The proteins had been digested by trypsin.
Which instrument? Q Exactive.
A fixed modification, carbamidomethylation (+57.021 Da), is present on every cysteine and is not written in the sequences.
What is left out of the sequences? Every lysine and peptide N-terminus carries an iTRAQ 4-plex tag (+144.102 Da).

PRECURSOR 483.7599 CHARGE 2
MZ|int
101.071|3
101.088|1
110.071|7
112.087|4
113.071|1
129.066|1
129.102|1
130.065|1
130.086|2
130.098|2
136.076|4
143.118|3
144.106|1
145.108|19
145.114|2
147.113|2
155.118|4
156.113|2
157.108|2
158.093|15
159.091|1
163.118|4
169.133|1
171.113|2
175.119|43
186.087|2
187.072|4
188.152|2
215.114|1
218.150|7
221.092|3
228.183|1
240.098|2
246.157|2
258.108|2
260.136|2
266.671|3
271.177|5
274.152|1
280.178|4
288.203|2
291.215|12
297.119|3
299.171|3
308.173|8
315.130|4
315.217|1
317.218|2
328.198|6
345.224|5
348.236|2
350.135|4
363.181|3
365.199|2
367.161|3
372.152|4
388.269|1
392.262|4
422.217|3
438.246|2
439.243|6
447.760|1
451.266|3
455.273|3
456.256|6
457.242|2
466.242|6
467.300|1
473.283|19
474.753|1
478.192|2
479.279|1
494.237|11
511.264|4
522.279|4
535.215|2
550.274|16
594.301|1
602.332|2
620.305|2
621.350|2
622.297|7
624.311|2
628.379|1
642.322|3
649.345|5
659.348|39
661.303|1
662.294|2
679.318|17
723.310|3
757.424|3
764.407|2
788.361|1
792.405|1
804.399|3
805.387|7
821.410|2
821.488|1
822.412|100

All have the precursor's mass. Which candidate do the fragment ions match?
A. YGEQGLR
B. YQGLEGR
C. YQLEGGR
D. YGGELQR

Answer: A, YGEQGLR.

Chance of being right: 99%
Fragment matches: [(101.071, "imm(Q)"), (112.087, "imm(R-NH3)"), (136.076, "imm(Y)"), (145.108, "cleaved tag"), (157.108, "y1-H2O"), (158.093, "y1-NH3"), (175.119, "y1"), (271.177, "y2-NH3"), (280.178, "a1"), (288.203, "y2"), (297.119, "internal GEQ-H2O"), (299.171, "internal QGL"), (308.173, "b1"), (315.130, "internal GEQ"), (328.198, "y3-NH3"), (345.224, "y3"), (372.152, "internal GEQG"), (455.273, "y4-H2O"), (456.256, "y4-NH3"), (466.242, "a3"), (473.283, "y4"), (474.753, "precursor-H2O(2+)"), (494.237, "b3"), (594.301, "a4"), (602.332, "y5"), (622.297, "b4"), (642.322, "y6-NH3"), (659.348, "y6"), (661.303, "b5-H2O"), (662.294, "b5-NH3"), (679.318, "b5"), (764.407, "a6"), (792.405, "b6")]